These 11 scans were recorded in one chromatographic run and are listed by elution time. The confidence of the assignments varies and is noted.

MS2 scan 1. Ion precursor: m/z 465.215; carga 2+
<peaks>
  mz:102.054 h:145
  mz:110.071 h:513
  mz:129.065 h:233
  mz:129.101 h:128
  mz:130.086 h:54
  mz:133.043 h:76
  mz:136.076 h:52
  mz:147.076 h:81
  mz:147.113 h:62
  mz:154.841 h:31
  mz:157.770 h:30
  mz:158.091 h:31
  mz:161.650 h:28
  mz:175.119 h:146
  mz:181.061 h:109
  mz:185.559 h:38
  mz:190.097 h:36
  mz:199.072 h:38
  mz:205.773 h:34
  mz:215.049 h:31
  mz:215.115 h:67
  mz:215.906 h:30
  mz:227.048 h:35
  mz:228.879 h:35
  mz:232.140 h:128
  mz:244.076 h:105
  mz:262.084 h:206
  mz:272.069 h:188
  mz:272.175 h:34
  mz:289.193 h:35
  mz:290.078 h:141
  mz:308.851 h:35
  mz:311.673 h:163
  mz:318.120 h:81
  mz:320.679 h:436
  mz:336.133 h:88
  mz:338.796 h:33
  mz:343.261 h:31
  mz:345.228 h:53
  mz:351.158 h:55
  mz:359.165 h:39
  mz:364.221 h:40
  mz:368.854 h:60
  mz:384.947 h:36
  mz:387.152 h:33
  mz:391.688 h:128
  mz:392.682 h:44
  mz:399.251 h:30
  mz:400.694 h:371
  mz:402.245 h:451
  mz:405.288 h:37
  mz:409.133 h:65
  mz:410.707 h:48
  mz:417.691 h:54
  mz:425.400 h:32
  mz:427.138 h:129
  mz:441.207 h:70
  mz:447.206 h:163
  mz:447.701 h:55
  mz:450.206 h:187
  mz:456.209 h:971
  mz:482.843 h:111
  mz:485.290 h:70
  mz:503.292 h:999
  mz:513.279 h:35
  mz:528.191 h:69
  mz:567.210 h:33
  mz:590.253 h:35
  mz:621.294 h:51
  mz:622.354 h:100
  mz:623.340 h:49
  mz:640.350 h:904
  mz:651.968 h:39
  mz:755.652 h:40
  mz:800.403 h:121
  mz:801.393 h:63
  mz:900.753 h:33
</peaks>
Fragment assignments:
ion	m/z
y1 +R	175.12
y2 +G	232.14
y3 +L	345.23
y4 +G	402.25
y5 +T	503.29
y6 +H	640.35
y6++	320.68
y7++ +C(+57.02)	400.69
b2 +(+42.01)-SC(+57.02)	290.08
b3 +H	427.14
b4 +T	528.19
y1-NH3	158.09
y2-NH3	215.12
y6-H2O++	311.67
y7-H2O++	391.69
b2-H2O	272.07
a1	102.05
a2	262.08
precursor-H2O++	456.21
Imm-H	110.07
Imm-C(cam)	133.04
Leading candidate: (+42.01)-SC(+57.02)HTGLGR - confident
Modified residues: acetylation on the N-terminus and carbamidomethylation on C2
Molecular formula: C36H60N14O13S
Backbone bonds with an ion: 7 of 7
Taxon: Homo sapiens

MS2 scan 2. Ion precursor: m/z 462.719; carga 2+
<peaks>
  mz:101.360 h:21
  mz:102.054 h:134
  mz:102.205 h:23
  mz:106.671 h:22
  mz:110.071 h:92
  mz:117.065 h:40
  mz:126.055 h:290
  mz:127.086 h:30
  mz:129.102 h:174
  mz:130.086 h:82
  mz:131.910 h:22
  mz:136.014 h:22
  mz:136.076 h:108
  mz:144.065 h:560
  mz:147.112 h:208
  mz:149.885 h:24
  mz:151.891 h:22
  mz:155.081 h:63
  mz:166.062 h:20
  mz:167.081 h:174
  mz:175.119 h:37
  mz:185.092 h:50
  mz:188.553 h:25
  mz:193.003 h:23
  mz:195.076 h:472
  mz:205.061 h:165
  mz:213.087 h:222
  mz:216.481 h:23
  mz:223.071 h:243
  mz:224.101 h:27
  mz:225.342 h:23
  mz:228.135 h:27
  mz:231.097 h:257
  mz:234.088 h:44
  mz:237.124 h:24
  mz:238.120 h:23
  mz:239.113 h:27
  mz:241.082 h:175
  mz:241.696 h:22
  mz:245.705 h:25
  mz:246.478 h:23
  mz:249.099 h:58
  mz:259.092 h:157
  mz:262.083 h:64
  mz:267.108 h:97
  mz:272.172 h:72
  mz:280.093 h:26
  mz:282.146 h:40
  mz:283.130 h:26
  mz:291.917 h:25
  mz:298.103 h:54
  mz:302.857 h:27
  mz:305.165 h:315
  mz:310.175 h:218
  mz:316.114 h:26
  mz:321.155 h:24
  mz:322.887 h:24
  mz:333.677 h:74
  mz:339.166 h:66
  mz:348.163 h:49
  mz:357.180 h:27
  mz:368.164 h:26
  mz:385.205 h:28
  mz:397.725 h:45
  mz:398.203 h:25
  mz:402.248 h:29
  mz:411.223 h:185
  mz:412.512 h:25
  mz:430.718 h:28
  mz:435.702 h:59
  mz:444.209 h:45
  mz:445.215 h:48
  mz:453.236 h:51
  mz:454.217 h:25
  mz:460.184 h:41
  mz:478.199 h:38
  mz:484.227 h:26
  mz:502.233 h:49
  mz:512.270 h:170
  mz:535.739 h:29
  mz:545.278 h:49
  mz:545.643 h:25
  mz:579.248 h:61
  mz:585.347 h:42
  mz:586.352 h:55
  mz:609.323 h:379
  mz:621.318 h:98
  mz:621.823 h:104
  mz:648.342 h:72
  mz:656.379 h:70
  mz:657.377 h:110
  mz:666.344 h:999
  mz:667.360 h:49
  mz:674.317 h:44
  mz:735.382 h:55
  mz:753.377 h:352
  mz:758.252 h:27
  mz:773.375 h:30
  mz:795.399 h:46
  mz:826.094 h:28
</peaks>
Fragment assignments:
ion	m/z
y1 +K	147.11
y2 +Y	310.18
y3 +T	411.22
y4 +T	512.27
y5 +P	609.32
y5++	305.17
y6 +G	666.34
y6++	333.68
y7 +S	753.38
b2 +(+42.01)-ES	259.09
b3 +G	316.11
y1-H2O	129.10
y1-NH3	130.09
b2-H2O	241.08
b3-H2O	298.10
a1	144.07
a2	231.10
int. GP-CO	127.09
int. GP	155.08
Imm-E	102.05
Imm-Y	136.08
Leading candidate: (+42.01)-ESGPTTYK - confident
Modified residues: acetylation on the N-terminus
Molecular formula: C40H61N9O16
Backbone bonds with an ion: 7 of 7

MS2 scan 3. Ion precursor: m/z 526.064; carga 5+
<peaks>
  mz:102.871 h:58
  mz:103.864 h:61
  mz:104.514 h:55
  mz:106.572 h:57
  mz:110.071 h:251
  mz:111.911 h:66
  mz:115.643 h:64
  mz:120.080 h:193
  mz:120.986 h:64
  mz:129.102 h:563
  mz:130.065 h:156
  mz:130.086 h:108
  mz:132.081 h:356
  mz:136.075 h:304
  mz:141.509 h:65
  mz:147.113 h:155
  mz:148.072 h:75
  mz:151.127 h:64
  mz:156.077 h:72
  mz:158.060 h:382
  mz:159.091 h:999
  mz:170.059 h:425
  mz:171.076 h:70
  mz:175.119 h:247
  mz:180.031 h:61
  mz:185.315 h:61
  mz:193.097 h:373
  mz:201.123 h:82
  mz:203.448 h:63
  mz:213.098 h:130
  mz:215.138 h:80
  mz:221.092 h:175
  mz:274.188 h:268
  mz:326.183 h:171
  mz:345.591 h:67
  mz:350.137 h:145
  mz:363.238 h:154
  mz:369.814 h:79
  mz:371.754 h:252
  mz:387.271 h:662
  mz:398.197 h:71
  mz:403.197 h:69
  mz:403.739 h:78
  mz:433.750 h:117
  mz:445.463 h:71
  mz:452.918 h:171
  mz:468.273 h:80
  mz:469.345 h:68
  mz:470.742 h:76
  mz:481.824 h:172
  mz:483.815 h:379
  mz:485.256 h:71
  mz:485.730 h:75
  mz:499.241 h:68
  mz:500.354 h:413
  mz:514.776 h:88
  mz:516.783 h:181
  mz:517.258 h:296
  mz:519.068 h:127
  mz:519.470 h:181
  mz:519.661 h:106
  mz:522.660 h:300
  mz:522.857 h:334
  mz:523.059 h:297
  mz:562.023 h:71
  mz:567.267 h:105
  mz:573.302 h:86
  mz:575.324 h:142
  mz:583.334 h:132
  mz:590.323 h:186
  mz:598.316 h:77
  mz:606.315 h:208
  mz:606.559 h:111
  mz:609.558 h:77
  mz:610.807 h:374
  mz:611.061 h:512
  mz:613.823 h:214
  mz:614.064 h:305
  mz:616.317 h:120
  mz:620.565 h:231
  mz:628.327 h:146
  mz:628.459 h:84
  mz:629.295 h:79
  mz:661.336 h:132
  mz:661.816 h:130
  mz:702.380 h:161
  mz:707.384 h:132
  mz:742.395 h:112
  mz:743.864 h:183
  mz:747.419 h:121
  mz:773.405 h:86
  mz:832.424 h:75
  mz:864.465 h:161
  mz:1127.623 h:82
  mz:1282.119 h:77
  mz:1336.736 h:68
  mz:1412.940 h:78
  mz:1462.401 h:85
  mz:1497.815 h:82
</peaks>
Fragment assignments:
ion	m/z
y1 +R	175.12
y2 +V	274.19
y3 +I	387.27
y4 +L	500.35
y5 +K	628.46
y6++ +N	371.75
y9++ +YEN(+0.98)	575.32
y12++ +TDK	747.42
y15+++ +DHH	628.33
y16+++ +V	661.34
b9++	567.27
y6-NH3++	363.24
precursor-NH3^5	522.66
Imm-H	110.07
Imm-Y	136.08
Imm-W	159.09
precursor-NH3^5 isotope	522.86
precursor-NH3^5 2nd isotope	523.06
Leading candidate: WDTNKVDHHTDKYEN(+0.98)NKLIVR - leaning; WDTNKVDHHTDKYENN(+0.98)KLIVR - doubtful
Taxon: Homo sapiens

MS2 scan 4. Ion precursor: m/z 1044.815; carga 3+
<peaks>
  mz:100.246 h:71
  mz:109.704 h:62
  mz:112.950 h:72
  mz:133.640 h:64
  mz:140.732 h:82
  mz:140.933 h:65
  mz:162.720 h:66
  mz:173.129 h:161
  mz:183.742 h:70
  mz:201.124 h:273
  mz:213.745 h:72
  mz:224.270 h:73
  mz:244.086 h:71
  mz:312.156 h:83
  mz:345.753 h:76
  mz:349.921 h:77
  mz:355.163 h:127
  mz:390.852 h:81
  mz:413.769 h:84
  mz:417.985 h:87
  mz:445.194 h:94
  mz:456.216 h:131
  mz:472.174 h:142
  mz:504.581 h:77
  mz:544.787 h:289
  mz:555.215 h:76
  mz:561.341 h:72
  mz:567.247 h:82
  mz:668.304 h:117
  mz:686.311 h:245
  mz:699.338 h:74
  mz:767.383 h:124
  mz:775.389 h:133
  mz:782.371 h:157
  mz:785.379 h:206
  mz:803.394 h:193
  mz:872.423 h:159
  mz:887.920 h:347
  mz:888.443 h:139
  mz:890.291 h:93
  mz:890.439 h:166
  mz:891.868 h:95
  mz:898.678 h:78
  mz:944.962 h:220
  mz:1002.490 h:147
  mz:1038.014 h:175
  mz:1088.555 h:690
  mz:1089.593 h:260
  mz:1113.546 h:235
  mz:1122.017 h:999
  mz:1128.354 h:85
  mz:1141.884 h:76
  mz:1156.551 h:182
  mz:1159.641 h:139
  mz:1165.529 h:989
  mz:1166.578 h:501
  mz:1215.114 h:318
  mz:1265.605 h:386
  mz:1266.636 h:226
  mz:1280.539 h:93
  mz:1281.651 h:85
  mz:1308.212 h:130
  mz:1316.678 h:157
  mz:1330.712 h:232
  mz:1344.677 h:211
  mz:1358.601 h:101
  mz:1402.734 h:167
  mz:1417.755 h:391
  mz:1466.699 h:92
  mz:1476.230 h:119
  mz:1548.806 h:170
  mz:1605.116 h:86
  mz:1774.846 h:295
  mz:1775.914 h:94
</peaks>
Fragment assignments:
ion	m/z
y6	561.34
y11	1088.56
y11++	544.79
y19	1774.85
y19++	887.92
y24++	1122.02
y25++ +S	1165.53
y27++ +TV	1265.61
b2 +LS	201.12
b4 +ED	445.19
b14	1358.60
b3-H2O	312.16
b7-H2O	686.31
b8-H2O	785.38
a2	173.13
int. PAAD	355.16
Leading candidate: LSEDGTTVSPAADNPEMSGGGAPAEETKGTAGK - fairly confident
Modified residues: none
Molecular formula: C127H206N36O54S
Backbone bonds with an ion: 8 of 32
Taxon: Homo sapiens

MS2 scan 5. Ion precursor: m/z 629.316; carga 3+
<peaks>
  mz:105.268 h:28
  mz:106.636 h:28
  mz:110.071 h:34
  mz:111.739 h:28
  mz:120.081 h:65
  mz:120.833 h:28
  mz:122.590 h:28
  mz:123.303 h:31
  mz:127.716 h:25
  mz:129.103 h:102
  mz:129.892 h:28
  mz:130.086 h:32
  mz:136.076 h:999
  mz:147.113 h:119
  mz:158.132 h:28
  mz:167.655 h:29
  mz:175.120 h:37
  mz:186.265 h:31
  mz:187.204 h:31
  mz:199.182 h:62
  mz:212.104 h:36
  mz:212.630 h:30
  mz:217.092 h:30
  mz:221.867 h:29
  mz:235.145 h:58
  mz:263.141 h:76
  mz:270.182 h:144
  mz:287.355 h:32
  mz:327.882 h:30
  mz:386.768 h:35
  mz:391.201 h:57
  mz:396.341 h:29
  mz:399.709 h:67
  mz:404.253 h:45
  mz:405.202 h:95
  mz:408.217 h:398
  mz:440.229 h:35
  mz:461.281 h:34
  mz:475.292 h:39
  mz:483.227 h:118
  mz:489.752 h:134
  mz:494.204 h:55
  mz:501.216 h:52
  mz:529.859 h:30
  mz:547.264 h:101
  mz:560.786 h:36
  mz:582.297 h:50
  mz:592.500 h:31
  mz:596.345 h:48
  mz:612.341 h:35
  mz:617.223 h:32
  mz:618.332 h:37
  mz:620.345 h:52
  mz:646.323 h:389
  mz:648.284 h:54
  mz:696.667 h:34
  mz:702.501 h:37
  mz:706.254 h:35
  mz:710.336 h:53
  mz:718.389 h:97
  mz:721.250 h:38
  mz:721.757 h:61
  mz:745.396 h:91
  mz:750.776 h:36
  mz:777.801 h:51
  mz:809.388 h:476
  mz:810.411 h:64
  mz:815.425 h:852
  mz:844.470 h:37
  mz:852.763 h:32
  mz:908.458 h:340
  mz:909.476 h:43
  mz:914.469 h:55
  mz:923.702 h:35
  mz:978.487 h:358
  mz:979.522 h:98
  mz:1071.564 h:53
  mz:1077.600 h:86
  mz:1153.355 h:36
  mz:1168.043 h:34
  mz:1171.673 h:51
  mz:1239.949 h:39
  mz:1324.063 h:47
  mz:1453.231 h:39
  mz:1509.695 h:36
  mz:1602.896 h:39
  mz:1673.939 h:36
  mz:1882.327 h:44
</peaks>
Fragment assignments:
ion	m/z
y1 +K	147.11
y4 +AVS	404.25
y5 +A	475.29
y8 +PNE	815.43
y8++	408.22
y9 +Y	978.49
y9++	489.75
b5	547.26
b6 +V	646.32
b7 +Y	809.39
b7++	405.20
b8 +V	908.46
y1-H2O	129.10
y1-NH3	130.09
y8-NH3++	399.71
a6	618.33
int. PN	212.10
int. VY-CO	235.15
int. VY	263.14
int. VVYV	461.28
Imm-Y	136.08
Leading candidate: M(+15.99)KDGVVYVYPNEAAVSK - confident
Modified residues: oxidation on M1
Molecular formula: C84H132N20O27S
Backbone bonds with an ion: 8 of 16
Taxon: Homo sapiens

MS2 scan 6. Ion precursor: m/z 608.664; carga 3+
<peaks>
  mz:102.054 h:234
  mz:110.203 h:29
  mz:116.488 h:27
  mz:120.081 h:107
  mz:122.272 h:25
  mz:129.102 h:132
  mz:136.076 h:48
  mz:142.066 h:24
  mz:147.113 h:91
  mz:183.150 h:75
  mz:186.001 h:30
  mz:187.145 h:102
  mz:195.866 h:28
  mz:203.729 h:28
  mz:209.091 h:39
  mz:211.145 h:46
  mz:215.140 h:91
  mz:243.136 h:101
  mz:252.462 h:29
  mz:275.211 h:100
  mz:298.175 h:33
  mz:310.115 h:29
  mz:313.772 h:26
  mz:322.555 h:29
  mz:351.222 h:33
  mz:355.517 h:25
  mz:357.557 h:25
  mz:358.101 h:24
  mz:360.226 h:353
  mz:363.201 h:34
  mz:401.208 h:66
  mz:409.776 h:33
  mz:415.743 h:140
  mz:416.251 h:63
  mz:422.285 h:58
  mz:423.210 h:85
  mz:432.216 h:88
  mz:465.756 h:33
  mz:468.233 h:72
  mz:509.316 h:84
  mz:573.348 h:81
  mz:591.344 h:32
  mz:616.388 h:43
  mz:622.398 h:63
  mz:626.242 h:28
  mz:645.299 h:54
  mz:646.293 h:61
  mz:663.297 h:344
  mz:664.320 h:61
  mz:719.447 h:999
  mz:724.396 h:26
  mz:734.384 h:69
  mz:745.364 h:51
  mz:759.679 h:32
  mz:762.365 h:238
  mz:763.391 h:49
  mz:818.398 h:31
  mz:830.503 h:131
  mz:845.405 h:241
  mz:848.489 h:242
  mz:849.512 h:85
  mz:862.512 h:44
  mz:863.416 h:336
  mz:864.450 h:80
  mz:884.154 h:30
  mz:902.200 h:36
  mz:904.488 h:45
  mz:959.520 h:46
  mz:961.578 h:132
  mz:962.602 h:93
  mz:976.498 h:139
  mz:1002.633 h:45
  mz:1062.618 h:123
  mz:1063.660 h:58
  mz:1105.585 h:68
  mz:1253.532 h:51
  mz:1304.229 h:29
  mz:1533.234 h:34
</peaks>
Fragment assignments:
ion	m/z
y1 +K	147.11
y2 +K	275.21
y4 +SF	509.32
y5 +L	622.40
y6 +P	719.45
y6++	360.23
y7 +E	848.49
y8 +L	961.58
y9 +T	1062.62
b3 +(+42.01)-KET	401.21
b5 +FD	663.30
b6 +V	762.37
b7 +T	863.42
b7++	432.22
b8 +L	976.50
y1-H2O	129.10
y6-H2O++	351.22
y7-H2O++	415.74
b2-NH3++	142.07
b5-H2O	645.30
b7-H2O	845.41
b7-H2O++	423.21
int. PL-CO	183.15
int. TL-CO	187.15
int. PL	211.15
int. TL	215.14
int. LE	243.14
int. PLS	298.18
int. SFK	363.20
Imm-E	102.05
Imm-F	120.08
Leading candidate: (+42.01)-KETFDVTLEPLSFKK - confident
Modified residues: acetylation on the N-terminus
Molecular formula: C85H134N18O26
Backbone bonds with an ion: 10 of 14
Taxon: Homo sapiens

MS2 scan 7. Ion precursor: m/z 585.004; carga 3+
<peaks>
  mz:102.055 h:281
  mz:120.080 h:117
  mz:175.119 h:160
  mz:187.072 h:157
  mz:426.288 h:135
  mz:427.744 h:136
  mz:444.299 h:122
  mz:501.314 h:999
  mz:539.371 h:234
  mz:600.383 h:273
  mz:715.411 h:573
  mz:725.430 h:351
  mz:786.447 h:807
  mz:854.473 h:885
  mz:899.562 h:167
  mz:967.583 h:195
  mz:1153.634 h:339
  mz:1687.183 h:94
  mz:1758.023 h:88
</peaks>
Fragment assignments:
ion	m/z
y1 +R	175.12
y4 +GVL	444.30
y5 +G	501.31
y6 +V	600.38
y7 +D	715.41
y8 +A	786.45
b4	426.29
b5 +L	539.37
b7 +GE	725.43
b8 +E	854.47
b8++	427.74
b11 +LAD	1153.63
b2-NH3++	120.08
int. GE	187.07
Imm-E	102.06
Leading candidate: RVGILGEELADVGGVLR - confident
Modified residues: none
Molecular formula: C76H133N23O24
Backbone bonds with an ion: 10 of 16
Taxon: Homo sapiens

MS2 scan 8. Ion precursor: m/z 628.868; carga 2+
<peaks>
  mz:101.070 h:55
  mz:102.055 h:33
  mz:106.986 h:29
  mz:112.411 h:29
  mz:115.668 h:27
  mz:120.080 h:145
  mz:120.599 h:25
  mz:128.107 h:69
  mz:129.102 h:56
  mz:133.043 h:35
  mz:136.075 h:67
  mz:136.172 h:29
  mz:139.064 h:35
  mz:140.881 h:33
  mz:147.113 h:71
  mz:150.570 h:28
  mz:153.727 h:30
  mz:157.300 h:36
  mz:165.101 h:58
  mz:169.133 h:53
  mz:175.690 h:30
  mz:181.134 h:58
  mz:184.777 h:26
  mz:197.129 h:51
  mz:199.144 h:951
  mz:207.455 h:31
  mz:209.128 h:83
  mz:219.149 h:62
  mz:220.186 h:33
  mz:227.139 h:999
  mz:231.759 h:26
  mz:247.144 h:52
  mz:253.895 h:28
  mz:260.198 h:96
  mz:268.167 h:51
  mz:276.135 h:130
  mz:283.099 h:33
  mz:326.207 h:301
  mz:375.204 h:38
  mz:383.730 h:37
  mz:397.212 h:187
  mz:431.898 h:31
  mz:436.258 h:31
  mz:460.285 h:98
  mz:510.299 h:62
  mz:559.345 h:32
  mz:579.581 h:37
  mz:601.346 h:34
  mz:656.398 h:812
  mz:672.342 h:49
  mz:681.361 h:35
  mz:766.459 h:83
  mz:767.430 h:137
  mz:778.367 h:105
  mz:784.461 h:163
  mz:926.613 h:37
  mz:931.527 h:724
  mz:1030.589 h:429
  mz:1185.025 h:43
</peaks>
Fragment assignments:
ion	m/z
y1 +K	147.11
y2 +L	260.20
y4 +AE	460.29
y5 +V	559.35
y6 +P	656.40
y7 +Q	784.46
y8 +F	931.53
y9 +V	1030.59
b2 +(+42.01)-AL	227.14
b3 +V	326.21
b5 +FQ	601.35
y1-H2O	129.10
y7-H2O	766.46
y7-NH3	767.43
y7-H2O++	383.73
b2-H2O	209.13
b6-NH3	681.36
a2	199.14
int. PV-CO	169.13
int. PV	197.13
int. VF-CO	219.15
int. VF	247.14
int. PVA	268.17
int. FQ	276.14
int. VFQ	375.20
int. PVAE	397.21
Imm-Q	101.07
Imm-E	102.06
Imm-F	120.08
Leading candidate: (+42.01)-ALVFQPVAELK - confident
Modified residues: acetylation on the N-terminus
Molecular formula: C60H97N13O16
Backbone bonds with an ion: 8 of 10
Taxon: Homo sapiens

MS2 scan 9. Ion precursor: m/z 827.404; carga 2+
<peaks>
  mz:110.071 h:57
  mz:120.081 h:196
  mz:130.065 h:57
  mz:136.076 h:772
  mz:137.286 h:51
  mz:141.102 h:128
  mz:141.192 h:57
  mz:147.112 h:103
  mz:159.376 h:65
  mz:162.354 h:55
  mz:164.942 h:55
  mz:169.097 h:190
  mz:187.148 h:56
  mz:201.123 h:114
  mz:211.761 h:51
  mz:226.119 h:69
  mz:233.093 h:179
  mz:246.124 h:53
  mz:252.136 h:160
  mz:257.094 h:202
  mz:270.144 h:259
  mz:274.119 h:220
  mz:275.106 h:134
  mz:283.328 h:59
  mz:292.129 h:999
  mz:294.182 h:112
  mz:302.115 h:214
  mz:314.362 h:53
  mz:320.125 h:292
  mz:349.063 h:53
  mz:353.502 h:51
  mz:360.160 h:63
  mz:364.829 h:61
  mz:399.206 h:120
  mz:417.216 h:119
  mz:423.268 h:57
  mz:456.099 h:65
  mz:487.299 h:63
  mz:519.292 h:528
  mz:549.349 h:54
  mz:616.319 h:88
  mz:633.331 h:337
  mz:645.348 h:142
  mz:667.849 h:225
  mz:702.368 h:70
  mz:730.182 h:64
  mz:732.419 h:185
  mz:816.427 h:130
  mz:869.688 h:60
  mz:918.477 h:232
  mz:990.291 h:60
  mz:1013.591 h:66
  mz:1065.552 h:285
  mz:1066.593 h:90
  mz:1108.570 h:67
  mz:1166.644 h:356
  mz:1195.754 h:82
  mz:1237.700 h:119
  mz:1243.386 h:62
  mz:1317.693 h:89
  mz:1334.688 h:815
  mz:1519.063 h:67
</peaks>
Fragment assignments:
ion	m/z
y1 +K	147.11
y2 +F	294.18
y4 +PQ	519.29
y5 +N	633.33
y7 +WV	918.48
y8 +F	1065.55
y11 +PAT	1334.69
y11++	667.85
b2 +(+42.01)-NY	320.13
b2-H2O	302.12
a2	292.13
int. PA-CO	141.10
int. PA	169.10
int. PQ	226.12
int. PAT-H2O	252.14
int. PAT	270.14
Imm-F	120.08
Imm-Y	136.08
Leading candidate: (+42.01)-NYPATFWVNPQFK - confident
Modified residues: acetylation on the N-terminus
Molecular formula: C81H108N18O20
Backbone bonds with an ion: 7 of 12
Taxon: Homo sapiens

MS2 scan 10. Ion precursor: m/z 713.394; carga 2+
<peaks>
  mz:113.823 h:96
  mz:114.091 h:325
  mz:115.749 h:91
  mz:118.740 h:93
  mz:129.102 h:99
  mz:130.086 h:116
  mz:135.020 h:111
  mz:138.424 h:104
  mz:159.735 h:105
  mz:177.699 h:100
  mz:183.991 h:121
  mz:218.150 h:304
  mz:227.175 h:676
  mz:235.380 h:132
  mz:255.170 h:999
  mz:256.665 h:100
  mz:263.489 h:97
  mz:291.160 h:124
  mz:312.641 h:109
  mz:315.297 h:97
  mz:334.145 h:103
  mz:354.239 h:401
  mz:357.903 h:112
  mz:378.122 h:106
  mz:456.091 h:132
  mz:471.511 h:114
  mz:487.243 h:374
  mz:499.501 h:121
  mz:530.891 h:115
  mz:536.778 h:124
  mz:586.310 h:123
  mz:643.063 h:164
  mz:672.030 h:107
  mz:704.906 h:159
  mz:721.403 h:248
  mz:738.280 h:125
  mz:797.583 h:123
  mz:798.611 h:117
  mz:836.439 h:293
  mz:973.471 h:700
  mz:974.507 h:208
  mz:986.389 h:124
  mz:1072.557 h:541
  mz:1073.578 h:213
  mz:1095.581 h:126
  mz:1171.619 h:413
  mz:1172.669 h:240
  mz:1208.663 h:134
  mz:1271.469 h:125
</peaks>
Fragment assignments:
ion	m/z
y2 +AK	218.15
y9	973.47
y9++	487.24
y10 +V	1072.56
y10++	536.78
y11 +V	1171.62
y11++	586.31
b2 +(+42.01)-VL	255.17
b3 +V	354.24
y1-H2O	129.10
y1-NH3	130.09
a1	114.09
a2	227.18
Leading candidate: (+42.01)-VLVVHDGFEGLAK - fairly confident
Modified residues: acetylation on the N-terminus
Molecular formula: C66H104N16O19
Backbone bonds with an ion: 4 of 12
Taxon: Homo sapiens

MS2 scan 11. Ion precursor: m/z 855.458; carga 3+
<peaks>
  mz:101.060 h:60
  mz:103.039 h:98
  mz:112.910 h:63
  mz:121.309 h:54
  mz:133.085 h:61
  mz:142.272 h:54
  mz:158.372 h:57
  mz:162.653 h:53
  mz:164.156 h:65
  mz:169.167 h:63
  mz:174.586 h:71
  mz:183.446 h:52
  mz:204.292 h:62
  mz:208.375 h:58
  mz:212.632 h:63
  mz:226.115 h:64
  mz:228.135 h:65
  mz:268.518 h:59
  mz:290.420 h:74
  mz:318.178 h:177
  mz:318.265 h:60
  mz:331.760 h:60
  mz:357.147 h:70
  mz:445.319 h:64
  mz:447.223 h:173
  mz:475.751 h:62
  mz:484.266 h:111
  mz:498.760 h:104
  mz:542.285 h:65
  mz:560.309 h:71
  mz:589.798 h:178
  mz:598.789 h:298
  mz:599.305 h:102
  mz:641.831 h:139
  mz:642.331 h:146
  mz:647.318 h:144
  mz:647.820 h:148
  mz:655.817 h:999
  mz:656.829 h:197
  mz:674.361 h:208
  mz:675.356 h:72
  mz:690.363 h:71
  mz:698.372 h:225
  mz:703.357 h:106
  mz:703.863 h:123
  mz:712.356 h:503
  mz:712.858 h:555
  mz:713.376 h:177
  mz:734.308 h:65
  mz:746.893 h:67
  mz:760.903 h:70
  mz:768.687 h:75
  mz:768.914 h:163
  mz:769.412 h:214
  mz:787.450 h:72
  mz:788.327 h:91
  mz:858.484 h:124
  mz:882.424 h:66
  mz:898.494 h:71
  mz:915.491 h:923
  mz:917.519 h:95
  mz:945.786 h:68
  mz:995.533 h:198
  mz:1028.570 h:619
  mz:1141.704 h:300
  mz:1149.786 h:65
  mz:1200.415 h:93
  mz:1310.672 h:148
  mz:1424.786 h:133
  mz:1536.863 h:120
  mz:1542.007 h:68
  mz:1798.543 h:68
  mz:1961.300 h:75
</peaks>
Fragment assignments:
ion	m/z
y3 +NGK	318.18
y4 +E	447.22
y5 +I	560.31
y8 +AIN	858.48
y9 +G	915.49
y10 +I	1028.57
b7	882.42
b10++ +ISN	598.79
b11++ +N	655.82
b12++ +L	712.36
b13++ +L	768.91
y5-H2O	542.29
y7-H2O	769.41
b10-H2O++	589.80
b12-H2O++	703.36
int. NI	228.14
b12-H2O++ isotope	703.86
b12++ isotope	712.86
Leading candidate: (+42.01)-FRGHLDNISNNLLIGAINIENGK - fairly confident
Modified residues: acetylation on the N-terminus
Molecular formula: C112H182N34O35
Backbone bonds with an ion: 10 of 22
Taxon: Homo sapiens

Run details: The analysed material came from Homo sapiens. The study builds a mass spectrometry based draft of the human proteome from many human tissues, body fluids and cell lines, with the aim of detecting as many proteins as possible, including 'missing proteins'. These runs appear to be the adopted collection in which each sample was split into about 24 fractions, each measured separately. The sample was digested using trypsin. Fragmentation mode: HCD.